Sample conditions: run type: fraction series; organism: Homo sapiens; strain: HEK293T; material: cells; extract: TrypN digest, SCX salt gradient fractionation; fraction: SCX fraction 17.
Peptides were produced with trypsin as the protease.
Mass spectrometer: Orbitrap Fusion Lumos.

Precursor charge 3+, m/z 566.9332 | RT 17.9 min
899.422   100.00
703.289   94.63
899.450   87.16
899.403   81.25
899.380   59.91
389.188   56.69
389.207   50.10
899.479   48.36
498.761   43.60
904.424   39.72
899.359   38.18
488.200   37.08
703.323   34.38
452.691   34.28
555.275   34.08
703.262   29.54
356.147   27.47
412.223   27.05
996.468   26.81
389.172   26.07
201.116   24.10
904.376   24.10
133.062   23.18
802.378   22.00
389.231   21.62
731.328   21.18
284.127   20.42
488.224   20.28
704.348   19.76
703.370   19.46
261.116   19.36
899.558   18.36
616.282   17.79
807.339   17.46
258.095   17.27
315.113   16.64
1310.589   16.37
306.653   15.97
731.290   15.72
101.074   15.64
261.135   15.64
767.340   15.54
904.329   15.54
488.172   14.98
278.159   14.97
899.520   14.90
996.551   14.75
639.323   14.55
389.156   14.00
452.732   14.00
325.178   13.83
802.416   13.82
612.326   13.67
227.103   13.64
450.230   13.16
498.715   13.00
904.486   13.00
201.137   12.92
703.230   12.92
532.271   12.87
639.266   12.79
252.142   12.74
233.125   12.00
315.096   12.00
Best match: M[Oxidation]LQPC[Carbamidomethyl]GPPADKPEEN (99%)
Modifications: oxidation on M1 and carbamidomethylation on C5
Calculated mass: 1697.7389 Da
Precursor error: +22.8 ppm
Explained intensity: 32%
Bonds covered: 9 of 14
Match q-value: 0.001
Peaks accounted for:
899.422   100.00 <?>
703.289   94.63 <b6+>
899.450   87.16 <?>
899.403   81.25 <y8+>
899.380   59.91 <?>
389.188   56.69 <b3+>
389.207   50.10 <?>
899.479   48.36 <?>
498.761   43.60 <?>
904.424   39.72 <?>
899.359   38.18 <?>
488.200   37.08 <y4+>
703.323   34.38 <?>
452.691   34.28 <?>
555.275   34.08 <?>
703.262   29.54 <?>
356.147   27.47 <internal PEE>
412.223   27.05 <internal PADK>
996.468   26.81 <y9+>
389.172   26.07 <?>
201.116   24.10 <?>
904.376   24.10 <?>
133.062   23.18 <y1+>
802.378   22.00 <y7+>
389.231   21.62 <?>
731.328   21.18 <y6+>
284.127   20.42 <internal PAD>
488.224   20.28 <?>
704.348   19.76 <?>
703.370   19.46 <?>
261.116   19.36 <?>
899.558   18.36 <?>
616.282   17.79 <y5+>
807.339   17.46 <?>
258.095   17.27 <?>
315.113   16.64 <internal PC[Carbamidomethyl]G>
1310.589   16.37 <y12+>
306.653   15.97 <?>
731.290   15.72 <?>
101.074   15.64 <immonium Q>
261.135   15.64 <b2+>
767.340   15.54 <y14-H2O++>
904.329   15.54 <?>
488.172   14.98 <?>
278.159   14.97 <?>
899.520   14.90 <?>
996.551   14.75 <?>
639.323   14.55 <?>
389.156   14.00 <?>
452.732   14.00 <?>
325.178   13.83 <?>
802.416   13.82 <?>
612.326   13.67 <?>
227.103   13.64 <?>
450.230   13.16 <?>
498.715   13.00 <?>
904.486   13.00 <?>
201.137   12.92 <?>
703.230   12.92 <?>
532.271   12.87 <?>
639.266   12.79 <?>
252.142   12.74 <?>
233.125   12.00 <a2+>
315.096   12.00 <?>